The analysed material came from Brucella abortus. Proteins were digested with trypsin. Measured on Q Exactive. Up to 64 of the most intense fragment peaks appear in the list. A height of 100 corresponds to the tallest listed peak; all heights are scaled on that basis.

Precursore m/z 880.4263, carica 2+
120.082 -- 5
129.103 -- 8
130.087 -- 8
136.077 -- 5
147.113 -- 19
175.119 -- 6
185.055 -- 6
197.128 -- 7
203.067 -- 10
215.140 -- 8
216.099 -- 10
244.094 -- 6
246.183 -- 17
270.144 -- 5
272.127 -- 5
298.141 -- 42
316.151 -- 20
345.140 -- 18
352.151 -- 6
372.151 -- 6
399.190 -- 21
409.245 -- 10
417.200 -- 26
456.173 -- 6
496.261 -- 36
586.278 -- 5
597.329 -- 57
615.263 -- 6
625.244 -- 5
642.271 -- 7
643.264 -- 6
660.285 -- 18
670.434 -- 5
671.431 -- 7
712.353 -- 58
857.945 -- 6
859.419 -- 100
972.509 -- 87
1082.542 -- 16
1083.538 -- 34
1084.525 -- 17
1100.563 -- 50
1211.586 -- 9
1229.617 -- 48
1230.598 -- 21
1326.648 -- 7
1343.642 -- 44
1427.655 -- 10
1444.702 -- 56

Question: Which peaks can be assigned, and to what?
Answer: 147.11 y1 +K; 246.18 y2 +V; 409.25 y3 +Y; 597.33 y5 +TS; 712.35 y6 +D; 859.42 y7 +F; 972.51 y8 +L; 1100.56 y9 +Q; 1229.62 y10 +E; 1343.64 y11 +N; 1444.70 y12 +T; 203.07 b2 +DS; 316.15 b3 +I; 417.20 b4 +T; 660.29 b6 +NE; 129.10 y1-H2O; 130.09 y1-NH3; 1082.54 y9-H2O; 1083.54 y9-NH3; 1211.59 y10-H2O; 185.06 b2-H2O; 298.14 b3-H2O; 399.19 b4-H2O; 642.27 b6-H2O; 643.26 b6-NH3; 197.13 internal-IT-H2O; 215.14 internal-IT; 216.10 internal-TN; 244.09 internal-NE; 345.14 internal-TNE; 352.15 internal-TSY; 372.15 internal-NEQ; 120.08 imm F; 136.08 imm Y

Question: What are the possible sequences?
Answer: DSITNEQLFDTSYVK (0.99)